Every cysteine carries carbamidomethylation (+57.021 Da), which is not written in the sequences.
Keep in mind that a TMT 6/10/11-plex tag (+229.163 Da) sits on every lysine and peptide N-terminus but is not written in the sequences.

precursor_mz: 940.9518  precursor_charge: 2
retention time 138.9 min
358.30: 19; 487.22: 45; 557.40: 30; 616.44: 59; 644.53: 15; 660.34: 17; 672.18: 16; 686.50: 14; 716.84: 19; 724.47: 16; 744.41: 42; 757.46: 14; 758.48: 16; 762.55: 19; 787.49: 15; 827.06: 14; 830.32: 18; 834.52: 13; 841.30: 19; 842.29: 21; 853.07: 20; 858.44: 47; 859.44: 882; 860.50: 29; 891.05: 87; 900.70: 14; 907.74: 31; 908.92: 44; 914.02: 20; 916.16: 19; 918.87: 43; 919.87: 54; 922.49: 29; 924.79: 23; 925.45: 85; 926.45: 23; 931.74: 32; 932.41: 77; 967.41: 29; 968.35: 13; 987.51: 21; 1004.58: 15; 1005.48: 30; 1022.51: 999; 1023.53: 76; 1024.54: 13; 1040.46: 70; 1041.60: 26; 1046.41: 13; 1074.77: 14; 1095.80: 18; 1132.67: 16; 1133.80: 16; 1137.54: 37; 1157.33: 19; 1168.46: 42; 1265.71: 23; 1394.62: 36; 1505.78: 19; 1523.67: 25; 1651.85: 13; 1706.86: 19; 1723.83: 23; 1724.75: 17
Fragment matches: y(8) (925.45), y(9) (1022.51), y(10) (1137.54), y(11) (1265.71), y(12) (1394.62), y(13) (1523.67), b(2) (487.22), b(3) (616.44), b(4) (744.41), b(5) (859.44), y(9)-17 (1005.48), b(5)-17 (842.29), b(5) iso1 (860.50), y(8) iso1 (926.45), y(9) iso1 (1023.53)
Sequence: QEEQDPSNMTGFLR (99%)
Elemental formula: C76[13C]4H126N21[15N]O28S
Explained intensity: 66%
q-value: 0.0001
Protein match: Solute carrier organic anion transporter family member 1B2 (Slco1b2, Q9QZX8)
Protein positions: 311-324
Taxon: Rattus norvegicus
Residues whose order the peaks leave open: S7-R14

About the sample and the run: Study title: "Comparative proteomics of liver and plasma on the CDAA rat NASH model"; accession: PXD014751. Sample source (organism): Rattus norvegicus. Digestion enzyme: trypsin. Measured on Orbitrap Fusion Lumos (CID). The fragment scans are low resolution (about ±0.5 m/z).